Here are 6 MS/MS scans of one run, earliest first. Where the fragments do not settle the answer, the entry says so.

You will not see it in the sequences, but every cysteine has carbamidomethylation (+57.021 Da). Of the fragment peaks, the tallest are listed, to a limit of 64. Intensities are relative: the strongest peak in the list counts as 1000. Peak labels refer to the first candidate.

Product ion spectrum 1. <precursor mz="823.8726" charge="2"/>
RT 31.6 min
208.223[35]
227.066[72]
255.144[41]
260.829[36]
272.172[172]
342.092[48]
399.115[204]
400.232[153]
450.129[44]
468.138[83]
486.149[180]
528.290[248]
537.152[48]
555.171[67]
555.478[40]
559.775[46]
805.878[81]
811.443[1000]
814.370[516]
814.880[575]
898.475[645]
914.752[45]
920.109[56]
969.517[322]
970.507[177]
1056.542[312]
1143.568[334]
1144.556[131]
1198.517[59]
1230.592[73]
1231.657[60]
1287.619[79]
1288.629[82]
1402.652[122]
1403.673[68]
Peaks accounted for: 272.172 (y2 +PR); 400.232 (y4 +GA); 528.290 (y5 +Q); 811.443 (y8 +PSV); 898.475 (y9 +S); 969.517 (y10 +A); 1056.542 (y11 +S); 1143.568 (y12 +S); 1230.592 (y13 +S); 1287.619 (y14 +G); 1402.652 (y15 +D); 255.144 (y2-NH3); 227.066 (b2-NH3); 342.092 (b3-NH3); 399.115 (b4-NH3); 486.149 (b5-NH3); 814.370 (precursor-H2O++); 1288.629 (y14 isotope)
Proposed sequence: QDDGSSSASPSVQGAPR picked at isotope +1 [fair, 65%]; else Q[Deamidated]DDGSSSASPSVQGAPR [speculative, 25%]
Either deamidation, or the instrument picked a heavier isotope.
Organism: Homo sapiens

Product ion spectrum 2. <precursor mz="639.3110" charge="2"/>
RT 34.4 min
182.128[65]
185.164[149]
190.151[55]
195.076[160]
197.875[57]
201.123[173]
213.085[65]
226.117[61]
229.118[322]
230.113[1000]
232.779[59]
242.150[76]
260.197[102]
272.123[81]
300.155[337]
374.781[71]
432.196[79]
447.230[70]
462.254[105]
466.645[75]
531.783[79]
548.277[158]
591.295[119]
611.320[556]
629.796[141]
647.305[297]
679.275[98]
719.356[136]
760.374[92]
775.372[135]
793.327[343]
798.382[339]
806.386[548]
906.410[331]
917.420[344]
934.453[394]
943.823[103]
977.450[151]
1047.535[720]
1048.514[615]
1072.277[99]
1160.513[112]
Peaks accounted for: 260.197 (y2 +LK); 462.254 (y4 +SD); 591.295 (y5 +E); 719.356 (y6 +Q); 806.386 (y7 +S); 934.453 (y8 +Q); 1047.535 (y9 +I); 230.113 (b2 +TQ); 917.420 (y8-NH3); 213.085 (b2-NH3)
Proposed sequence: TQIQSQESDLK picked at isotope +1 [good, 85%]
Calculated mass: 1275.6307 Da
Intensity explained: 39%
Bonds covered: 7 of 10
Organism: Homo sapiens

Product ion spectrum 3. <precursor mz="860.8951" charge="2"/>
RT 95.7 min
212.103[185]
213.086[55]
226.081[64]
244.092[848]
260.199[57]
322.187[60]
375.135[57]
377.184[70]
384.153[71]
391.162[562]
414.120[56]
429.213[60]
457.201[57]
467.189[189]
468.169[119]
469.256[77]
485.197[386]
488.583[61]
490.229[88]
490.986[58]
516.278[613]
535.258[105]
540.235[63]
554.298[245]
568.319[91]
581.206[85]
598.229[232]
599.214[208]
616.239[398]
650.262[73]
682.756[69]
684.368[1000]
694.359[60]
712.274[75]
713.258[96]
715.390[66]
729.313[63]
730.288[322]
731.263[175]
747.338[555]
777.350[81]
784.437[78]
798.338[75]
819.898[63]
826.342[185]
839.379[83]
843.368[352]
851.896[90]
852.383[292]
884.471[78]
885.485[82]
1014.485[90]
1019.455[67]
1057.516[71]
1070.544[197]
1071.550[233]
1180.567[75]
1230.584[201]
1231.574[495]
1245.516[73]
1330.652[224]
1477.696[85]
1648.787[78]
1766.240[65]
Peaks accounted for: 516.278 (y5); 684.368 (y7 +PA); 1070.544 (y11); 1230.584 (y12 +C); 244.092 (b2 +DQ); 391.162 (b3 +F); 490.229 (b4 +V); 650.262 (b5 +C); 226.081 (b2-H2O); 851.896 (precursor-NH3++); 1071.550 (y11 isotope)
Proposed sequence: DQFVCGETVPAPSANK picked at isotope +1 [good, 90%]
Calculated mass: 1718.7934 Da
Intensity explained: 35%
Bonds covered: 6 of 15
Organism: Homo sapiens

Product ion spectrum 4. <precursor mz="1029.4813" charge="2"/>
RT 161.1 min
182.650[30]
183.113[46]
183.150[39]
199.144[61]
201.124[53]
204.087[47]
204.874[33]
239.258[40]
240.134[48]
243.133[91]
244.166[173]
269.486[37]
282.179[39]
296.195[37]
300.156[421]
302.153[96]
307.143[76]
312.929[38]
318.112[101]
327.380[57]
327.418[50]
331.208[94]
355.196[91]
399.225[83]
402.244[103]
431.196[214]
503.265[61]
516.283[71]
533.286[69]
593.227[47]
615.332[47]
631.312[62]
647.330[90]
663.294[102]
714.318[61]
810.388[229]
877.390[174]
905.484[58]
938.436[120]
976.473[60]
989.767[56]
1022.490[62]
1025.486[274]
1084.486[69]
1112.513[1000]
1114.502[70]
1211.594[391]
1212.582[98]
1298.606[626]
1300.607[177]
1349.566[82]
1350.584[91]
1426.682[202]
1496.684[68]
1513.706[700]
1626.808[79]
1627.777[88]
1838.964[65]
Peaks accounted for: 331.208 (y3 +GVR); 402.244 (y4 +A); 533.286 (y5 +M); 647.330 (y6 +N); 810.388 (y7 +Y); 938.436 (y8 +Q); 1025.486 (y9 +S); 1112.513 (y10 +S); 1211.594 (y11 +V); 1298.606 (y12 +S); 1426.682 (y13 +Q); 1513.706 (y14 +S); 1626.808 (y15 +L); 243.133 (b2 +LE); 300.156 (b3 +G); 431.196 (b4 +M); 631.312 (b6 +LS); 1496.684 (y14-NH3); 183.113 (int. LS-H2O); 201.124 (int. LS); 302.153 (int. GML); 318.112 (int. EGM)
Proposed sequence: LEGMLSQSVSSQYNMAGVR picked at isotope +1 [good, 90%]
Calculated mass: 2055.9718 Da
Intensity explained: 67%
Bonds covered: 15 of 18
Organism: Homo sapiens

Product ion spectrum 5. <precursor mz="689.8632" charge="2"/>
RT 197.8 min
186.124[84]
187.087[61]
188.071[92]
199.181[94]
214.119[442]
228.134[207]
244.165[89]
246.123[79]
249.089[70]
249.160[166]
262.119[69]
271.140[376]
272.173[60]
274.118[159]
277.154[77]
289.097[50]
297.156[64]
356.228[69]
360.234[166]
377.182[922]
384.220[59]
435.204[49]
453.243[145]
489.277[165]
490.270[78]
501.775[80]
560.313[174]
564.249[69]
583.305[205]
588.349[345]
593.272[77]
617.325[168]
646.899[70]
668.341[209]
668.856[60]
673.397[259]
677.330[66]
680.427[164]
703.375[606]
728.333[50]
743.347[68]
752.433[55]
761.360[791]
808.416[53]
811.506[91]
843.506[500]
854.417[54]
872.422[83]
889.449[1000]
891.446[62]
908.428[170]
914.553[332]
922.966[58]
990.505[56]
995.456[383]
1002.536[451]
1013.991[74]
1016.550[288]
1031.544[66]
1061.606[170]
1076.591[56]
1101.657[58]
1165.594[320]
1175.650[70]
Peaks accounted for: 360.234 (y3 +GRK); 489.277 (y4 +E); 588.349 (y5 +V); 703.375 (y6 +D); 889.449 (y7 +W); 1002.536 (y8 +L); 501.775 (y8++); 1165.594 (y9 +Y); 583.305 (y9++); 214.119 (b2 +[Carbamyl]-GI); 377.182 (b3 +Y); 490.270 (b4 +L); 872.422 (b7-H2O); 186.124 (a2); 249.160 (int. IY-CO); 277.154 (int. IY)
Proposed sequence: [Carbamyl]-GIYLWDVEGRK [firm, 99%]
Calculated mass: 1377.7041 Da
Intensity explained: 44%
Bonds covered: 7 of 10
Organism: Homo sapiens

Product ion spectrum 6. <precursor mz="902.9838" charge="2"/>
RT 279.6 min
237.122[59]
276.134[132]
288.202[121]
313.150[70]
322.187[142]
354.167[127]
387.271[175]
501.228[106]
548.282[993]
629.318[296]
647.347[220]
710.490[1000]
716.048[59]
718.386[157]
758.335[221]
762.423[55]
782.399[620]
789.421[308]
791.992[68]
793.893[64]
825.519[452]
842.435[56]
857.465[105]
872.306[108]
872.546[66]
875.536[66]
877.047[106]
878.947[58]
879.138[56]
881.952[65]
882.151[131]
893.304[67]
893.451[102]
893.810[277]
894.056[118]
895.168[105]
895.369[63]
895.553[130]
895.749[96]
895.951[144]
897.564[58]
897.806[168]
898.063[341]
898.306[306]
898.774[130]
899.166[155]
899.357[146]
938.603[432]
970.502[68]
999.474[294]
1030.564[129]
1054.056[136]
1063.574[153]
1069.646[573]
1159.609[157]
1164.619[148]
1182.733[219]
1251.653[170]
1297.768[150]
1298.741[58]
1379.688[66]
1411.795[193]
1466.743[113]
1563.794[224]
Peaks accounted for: 288.202 (y2 +LR); 387.271 (y3 +V); 710.490 (y6 +PLI); 825.519 (y7 +D); 938.603 (y8 +I); 1069.646 (y9 +M); 1182.733 (y10 +L); 1411.795 (y12 +ND); 237.122 (a2)
Proposed sequence: YTQ[Deamidated]NDLMIDPLIVLR [tentative, 55%]; else YTQNDLMIDPLIVLR picked at isotope +1 [tentative, 40%]
Either deamidation, or the instrument picked a heavier isotope.
Organism: Homo sapiens

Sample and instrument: Sampled organism(s): Homo sapiens. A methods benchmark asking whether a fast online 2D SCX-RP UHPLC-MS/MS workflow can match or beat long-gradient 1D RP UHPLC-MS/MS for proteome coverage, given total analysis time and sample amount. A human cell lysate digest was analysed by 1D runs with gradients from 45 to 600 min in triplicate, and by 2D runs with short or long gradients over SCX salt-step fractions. Recorded for this sample: material: cell lysate tryptic digest; method: 1D RP UHPLC-MS/MS, 360 min gradient. The digestion used trypsin. Precursor fragmentation: HCD.